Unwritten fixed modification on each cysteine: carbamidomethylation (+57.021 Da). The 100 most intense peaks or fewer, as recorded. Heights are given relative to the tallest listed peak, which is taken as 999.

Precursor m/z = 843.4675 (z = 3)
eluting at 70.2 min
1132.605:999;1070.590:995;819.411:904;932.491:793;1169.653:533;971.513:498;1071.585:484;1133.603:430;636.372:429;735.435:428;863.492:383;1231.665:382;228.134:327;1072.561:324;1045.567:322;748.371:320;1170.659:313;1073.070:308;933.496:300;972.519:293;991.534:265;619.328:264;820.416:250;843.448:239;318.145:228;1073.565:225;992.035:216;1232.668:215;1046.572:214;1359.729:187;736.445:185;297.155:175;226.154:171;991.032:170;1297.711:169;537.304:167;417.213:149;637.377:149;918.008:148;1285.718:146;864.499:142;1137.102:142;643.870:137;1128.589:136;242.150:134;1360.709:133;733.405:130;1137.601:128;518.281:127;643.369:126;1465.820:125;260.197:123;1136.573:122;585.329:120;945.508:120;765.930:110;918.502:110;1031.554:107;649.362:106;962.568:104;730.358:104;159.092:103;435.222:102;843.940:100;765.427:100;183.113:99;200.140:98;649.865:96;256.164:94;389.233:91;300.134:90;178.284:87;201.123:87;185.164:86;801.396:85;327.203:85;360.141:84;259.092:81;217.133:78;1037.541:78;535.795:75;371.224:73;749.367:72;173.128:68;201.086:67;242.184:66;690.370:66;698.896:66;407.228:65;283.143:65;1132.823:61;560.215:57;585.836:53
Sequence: FSTVPKPDVVVQVSILAETEEIK - 0.99
Modified residues: none
Elemental formula: C115H190N26O37
Backbone bonds with an ion: 15 of 22
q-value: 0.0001
From protein: Phosphorylase b kinase regulatory subunit alpha, skeletal muscle isoform (Phka1, P18826)
Order not shown by the fragments: F1-S2, T3-V4, P5-V9, I22-K23
What each peak is: 1132.605 = y10; 1070.590 = b10; 819.411 = y7; 932.491 = y8; 1169.653 = b11; 971.513 = b9; 1071.585 = b10+i; 1133.603 = y10+i; 636.372 = int PKPDVV; 1231.665 = y11; 228.134 = int VQ; 1045.567 = y9; 748.371 = y6; 1170.659 = b11+i; 933.496 = y8+i; 972.519 = b9+i; 619.328 = y5; 820.416 = y7+i; 318.145 = b3-H2O; 1232.668 = y11+i; 1046.572 = y9+i; 1359.729 = y12; 226.154 = int PK; 1297.711 = b12; 537.304 = int PKPDV; 417.213 = b4-H2O; 637.377 = int PKPDVV+i; 733.405 = b14-H2O^2; 518.281 = y4; 1465.820 = b14-H2O; 260.197 = y2; 585.329 = b11^2; 649.362 = b12^2; 730.358 = y6-H2O; 435.222 = b4; 765.427 = y21^3; 183.113 = int TV-H2O; 200.140 = int VQ-CO; 649.865 = b12^2+i; 389.233 = y3; 201.123 = int TV; 801.396 = y7-H2O; 327.203 = int VVQ; 360.141 = int ETE; 259.092 = int EE; 535.795 = b10^2; 371.224 = y3-H2O; 173.128 = int TV-CO; 201.086 = int AE; 242.184 = y2-H2O; 690.370 = b13-NH3^2; 698.896 = b13^2; 407.228 = a4

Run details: The material is from Mus musculus. The sample: material: tibialis anterior muscle (pooled); extract: diGly (K-ε-GG) ubiquitin remnant peptide enrichment. Protein cleavage by trypsin. Acquired on Orbitrap Fusion Lumos with HCD.